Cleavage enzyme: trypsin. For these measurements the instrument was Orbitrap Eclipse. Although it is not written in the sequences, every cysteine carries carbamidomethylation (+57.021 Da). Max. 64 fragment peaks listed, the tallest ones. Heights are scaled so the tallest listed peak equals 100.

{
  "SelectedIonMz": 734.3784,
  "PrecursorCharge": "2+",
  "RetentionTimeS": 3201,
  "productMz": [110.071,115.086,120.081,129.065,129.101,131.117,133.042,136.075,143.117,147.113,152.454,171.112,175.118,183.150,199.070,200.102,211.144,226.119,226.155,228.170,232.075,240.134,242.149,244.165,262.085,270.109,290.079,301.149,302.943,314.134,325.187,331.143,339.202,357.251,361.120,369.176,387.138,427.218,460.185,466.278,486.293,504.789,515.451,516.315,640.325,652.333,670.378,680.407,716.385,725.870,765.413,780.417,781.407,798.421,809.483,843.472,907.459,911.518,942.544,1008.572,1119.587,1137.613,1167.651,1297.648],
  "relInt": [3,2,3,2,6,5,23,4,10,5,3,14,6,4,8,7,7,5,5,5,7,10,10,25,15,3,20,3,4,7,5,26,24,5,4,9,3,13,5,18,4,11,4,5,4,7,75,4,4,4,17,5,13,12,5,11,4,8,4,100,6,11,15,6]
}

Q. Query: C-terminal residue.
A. K, that is, lysine.

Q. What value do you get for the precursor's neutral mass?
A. It is 1466.742 Da, since (m/z − 1.00728) × 2 gives that value.

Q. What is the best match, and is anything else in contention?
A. VACEPLQPSELPK
ID confidence: secure, 99%

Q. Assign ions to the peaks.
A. 147.113 = y1, 244.165 = y2, 357.251 = y3, 486.293 = y4, 670.378 = y6, 911.518 = y8, 1008.572 = y9, 504.789 = y9++, 1137.613 = y10, 1297.648 = y11, 171.112 = b2, 331.143 = b3, 460.185 = b4, 129.101 = y1-H2O, 226.155 = y2-H2O, 780.417 = y7-H2O, 781.407 = y7-NH3, 640.325 = y11-H2O++, 143.117 = a2, 725.870 = p-NH3++, 183.150 = PL-CO internal, 211.144 = PL internal, 226.119 = QP internal, 232.075 = AC internal, 242.149 = LQ internal, 262.085 = CE-CO internal, 290.079 = CE internal, 314.134 = PSE internal, 339.202 = PLQ internal, 361.120 = ACE internal, 427.218 = PSEL internal, 652.333 = PLQPSE internal, 133.042 = Imm-C(cam)